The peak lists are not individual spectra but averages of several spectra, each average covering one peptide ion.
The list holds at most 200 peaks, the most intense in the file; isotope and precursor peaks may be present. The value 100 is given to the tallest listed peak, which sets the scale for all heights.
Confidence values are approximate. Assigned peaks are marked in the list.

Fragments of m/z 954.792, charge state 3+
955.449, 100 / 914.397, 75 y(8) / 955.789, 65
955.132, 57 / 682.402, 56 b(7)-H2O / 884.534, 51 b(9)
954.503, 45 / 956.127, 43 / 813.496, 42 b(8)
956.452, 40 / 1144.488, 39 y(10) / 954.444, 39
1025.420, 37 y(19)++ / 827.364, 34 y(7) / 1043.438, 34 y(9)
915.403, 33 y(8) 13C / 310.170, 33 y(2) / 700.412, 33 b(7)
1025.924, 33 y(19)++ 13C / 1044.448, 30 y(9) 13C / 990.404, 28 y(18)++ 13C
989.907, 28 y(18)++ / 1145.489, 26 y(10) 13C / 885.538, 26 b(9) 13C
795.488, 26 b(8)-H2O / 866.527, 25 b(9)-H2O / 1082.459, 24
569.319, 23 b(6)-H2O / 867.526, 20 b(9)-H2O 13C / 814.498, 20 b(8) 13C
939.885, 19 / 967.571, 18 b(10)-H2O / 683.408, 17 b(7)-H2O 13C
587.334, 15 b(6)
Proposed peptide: VLTVSSILATTGTDETETESDDSTVYK (fairly high, 90%)
Modified residues: none
Formula: C120H196N28O52
Calculated mass: 2861.3553 Da
Matched intensity: 65%
Stretches of unproven order: V1-S6, T10-E17, D21-V25, Y26-K27

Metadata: Sample: Zea mays. How were the ions fragmented? By CID.